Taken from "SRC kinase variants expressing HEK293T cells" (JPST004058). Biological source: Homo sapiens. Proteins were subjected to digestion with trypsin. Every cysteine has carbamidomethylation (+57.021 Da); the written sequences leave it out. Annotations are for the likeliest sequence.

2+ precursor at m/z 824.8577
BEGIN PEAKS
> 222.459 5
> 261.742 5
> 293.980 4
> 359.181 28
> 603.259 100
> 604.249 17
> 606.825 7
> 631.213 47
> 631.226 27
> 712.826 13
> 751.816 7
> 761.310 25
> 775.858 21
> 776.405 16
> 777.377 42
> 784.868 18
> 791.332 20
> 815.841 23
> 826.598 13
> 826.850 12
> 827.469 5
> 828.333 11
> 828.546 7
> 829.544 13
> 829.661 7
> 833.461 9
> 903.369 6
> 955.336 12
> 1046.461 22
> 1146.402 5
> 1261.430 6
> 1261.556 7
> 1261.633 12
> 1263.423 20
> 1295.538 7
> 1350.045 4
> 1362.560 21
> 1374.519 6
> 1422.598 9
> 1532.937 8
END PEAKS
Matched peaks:
- 1046.461: y8
- 603.259: b5
- 903.369: b8 +GEN
- 1146.402: b9 +Y(+79.97)
- 1261.430: b10 +D
- 631.213: b10²⁺
- 1374.519: b11 +I
- 751.816: b12²⁺ +K
Candidate peptides: {"MRAEDGENY(+79.97)DIKK": 0.99}
Modified residues: phosphorylation on Y9
Molecular formula: C65H106N19O27PS
Monoisotopic mass: 1647.6964 Da
Error: +2.7 ppm
Cleavages seen: 6 of 12
Species: Homo sapiens
Measured neutral mass: 1647.701 Da
Residues whose order the peaks leave open: M1-D5, G6-N8